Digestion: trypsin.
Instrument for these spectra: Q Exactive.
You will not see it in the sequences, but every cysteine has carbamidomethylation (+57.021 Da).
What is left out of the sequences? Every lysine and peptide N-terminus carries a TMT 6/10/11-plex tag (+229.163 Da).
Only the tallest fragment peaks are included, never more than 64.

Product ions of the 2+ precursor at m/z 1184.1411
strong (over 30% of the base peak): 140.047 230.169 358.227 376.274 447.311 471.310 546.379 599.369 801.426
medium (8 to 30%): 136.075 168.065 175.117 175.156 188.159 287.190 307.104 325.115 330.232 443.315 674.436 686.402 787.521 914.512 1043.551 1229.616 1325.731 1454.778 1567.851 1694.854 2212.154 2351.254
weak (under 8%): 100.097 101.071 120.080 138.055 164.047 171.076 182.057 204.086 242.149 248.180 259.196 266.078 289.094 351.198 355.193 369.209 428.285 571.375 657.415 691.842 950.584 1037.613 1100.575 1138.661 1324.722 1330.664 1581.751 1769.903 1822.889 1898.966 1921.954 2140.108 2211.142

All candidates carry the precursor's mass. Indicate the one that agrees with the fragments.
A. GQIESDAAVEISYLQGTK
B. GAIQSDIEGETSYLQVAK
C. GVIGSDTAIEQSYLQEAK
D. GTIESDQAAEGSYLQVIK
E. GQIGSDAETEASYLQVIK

GAIQSDIEGETSYLQVAK, candidate B.

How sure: 99%
Fragment ions:
| m/z | ion |
|---|---|
| 230.169 | cleaved tag |
| 447.311 | y2 |
| 358.227 | b2 |
| 801.426 | b6 |
| 376.274 | y1 |
| 471.310 | b3 |
| 599.369 | b4 |
| 546.379 | y3 |
| 330.232 | a2 |
| 287.190 | b1 |
| 1043.551 | b8 |
| 674.436 | y4 |
| 443.315 | a3 |
| 914.512 | b7 |
| 136.075 | imm Y |
| 787.521 | y5 |
| 1229.616 | b10 |
| 686.402 | b5 |
| 1138.661 | y8 |
| 1037.613 | y7 |
| 657.415 | y4-NH3 |
| 950.584 | y6 |
| 242.149 | IQ internal |
| 571.375 | a4 |
| 1100.575 | b9 |
| 101.071 | imm Q |
| 1324.722 | y10 |
| 259.196 | a1 |
| 1330.664 | b11 |